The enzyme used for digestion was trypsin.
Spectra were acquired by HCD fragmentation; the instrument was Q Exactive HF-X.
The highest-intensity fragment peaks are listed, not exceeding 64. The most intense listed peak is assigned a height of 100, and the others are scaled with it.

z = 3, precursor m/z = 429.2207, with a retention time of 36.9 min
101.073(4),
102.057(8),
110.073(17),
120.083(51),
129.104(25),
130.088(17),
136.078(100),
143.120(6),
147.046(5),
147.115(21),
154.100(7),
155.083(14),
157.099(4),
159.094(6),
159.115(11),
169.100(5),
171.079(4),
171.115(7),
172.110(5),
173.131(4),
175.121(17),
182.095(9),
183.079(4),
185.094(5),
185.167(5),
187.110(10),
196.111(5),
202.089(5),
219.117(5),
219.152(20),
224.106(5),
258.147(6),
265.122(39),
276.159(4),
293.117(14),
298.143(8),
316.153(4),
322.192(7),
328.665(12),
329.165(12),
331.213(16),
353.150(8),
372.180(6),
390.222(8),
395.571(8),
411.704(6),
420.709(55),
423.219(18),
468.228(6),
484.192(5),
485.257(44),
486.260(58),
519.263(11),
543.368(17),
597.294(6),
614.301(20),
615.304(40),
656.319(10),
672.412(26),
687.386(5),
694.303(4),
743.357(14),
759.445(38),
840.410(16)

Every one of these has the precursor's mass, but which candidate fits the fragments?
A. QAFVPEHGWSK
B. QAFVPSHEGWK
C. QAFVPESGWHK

The peptide is QAFVPSHEGWK (B). A count of matched b and y ions gives 6 for A, 8 for B and 6 for C.

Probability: 99%
Identified fragments: 101.073 = a1, 102.057 = immonium E, 110.073 = immonium H, 120.083 = immonium F, 129.104 = y1-H2O, 130.088 = y1-NH3, 147.115 = y1, 159.094 = immonium W, 172.110 = a2, 182.095 = b2-H2O, 183.079 = b2-NH3, 328.665 = y5++, 329.165 = b3-H2O, 372.180 = y6++, 390.222 = y3, 411.704 = y7-H2O++, 420.709 = y7++, 423.219 = prec-H2O+++, 468.228 = b9-H2O++, 519.263 = y4, 656.319 = y5, 694.303 = internal-PSHEGW, 743.357 = y6, 840.410 = y7